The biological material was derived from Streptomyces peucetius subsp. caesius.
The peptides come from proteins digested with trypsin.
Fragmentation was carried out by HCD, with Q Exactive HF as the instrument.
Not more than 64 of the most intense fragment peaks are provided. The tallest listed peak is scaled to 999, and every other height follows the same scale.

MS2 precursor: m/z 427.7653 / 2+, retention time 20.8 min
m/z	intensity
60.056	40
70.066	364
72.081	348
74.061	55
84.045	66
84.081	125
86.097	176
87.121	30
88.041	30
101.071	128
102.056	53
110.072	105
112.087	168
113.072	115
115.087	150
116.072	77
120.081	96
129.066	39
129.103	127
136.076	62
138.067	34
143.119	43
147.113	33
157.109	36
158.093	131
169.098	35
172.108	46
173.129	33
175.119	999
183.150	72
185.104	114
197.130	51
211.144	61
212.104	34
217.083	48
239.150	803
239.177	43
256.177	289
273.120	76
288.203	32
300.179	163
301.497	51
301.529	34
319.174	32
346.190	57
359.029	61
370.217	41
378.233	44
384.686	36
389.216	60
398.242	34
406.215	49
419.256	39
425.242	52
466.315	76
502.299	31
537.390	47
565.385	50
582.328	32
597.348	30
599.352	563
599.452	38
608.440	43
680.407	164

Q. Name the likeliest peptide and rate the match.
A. VRPIVDR
Assignment confidence: 0.95

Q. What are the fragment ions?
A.
mz,ion
70.066,imm P
72.081,imm V
86.097,imm L/I
88.041,imm D
112.087,imm R-17
157.109,y1-18
158.093,y1-17
175.119,y1
183.150,internal PI-28
211.144,internal PI
239.150,b2-17
256.177,b2
273.120,y2-17
300.179,y5(2+)
378.233,y6(2+)
389.216,y3
419.256,parent-17(2+)
425.242,internal PIVD
466.315,b4
502.299,y4
537.390,a5
565.385,b5
582.328,y5-17
599.352,y5
680.407,b6

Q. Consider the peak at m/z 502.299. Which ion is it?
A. The identity of the m/z 502.299 peak is y4: the last 4 residues (IVDR), charge 1+.

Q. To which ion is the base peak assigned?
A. The peak at m/z 175.119 belongs to y1, i.e. the last residue (R), charge 1+.